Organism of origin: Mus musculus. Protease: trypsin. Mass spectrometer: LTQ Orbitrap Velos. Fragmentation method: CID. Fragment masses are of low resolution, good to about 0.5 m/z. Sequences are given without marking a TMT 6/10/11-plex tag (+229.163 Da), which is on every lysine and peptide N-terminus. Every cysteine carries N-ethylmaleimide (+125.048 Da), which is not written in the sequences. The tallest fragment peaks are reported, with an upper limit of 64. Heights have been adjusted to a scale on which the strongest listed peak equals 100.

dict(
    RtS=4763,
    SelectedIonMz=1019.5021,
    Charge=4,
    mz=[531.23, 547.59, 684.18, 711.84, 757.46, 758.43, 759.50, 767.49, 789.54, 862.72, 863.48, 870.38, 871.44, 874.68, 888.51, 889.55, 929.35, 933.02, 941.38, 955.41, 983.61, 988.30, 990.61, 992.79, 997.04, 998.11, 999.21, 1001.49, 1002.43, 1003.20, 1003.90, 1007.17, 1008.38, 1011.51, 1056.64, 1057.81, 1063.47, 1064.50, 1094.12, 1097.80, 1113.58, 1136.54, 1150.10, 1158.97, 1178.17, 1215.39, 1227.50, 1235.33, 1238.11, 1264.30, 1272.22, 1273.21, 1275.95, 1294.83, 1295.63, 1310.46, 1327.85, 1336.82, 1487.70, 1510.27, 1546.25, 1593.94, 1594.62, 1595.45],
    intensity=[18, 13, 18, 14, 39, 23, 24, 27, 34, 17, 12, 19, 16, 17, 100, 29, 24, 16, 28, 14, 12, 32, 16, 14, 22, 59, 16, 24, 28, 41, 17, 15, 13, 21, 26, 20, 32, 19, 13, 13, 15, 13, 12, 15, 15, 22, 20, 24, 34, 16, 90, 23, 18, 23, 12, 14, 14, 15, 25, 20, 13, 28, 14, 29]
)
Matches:
1. SAAATSAVPAPNHQPEVFCNQIFINNEWHDAVSR (confidence 90%)
Calculated monoisotopic mass: 4073.9645 Da
Error: +3.6 ppm
Bond coverage: 12 of 33
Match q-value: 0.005
Protein's organism: Mus musculus
Termini: one end was not made by the enzyme
What each peak is: y6 at 684.18, b7 at 789.54, y7 at 870.38, b8 at 888.51, b8 iso1 at 889.55, b18++ at 1003.20, b10 at 1056.64, b10 iso1 at 1057.81, y26+++ at 1063.47, y9 at 1113.58, y18++ at 1158.97, y10 at 1227.50, b21++ at 1238.11, y20++ at 1272.22, b22++ at 1294.83, y12 at 1487.70, y24++ at 1510.27, y26++ or b27-H2O++ at 1594.62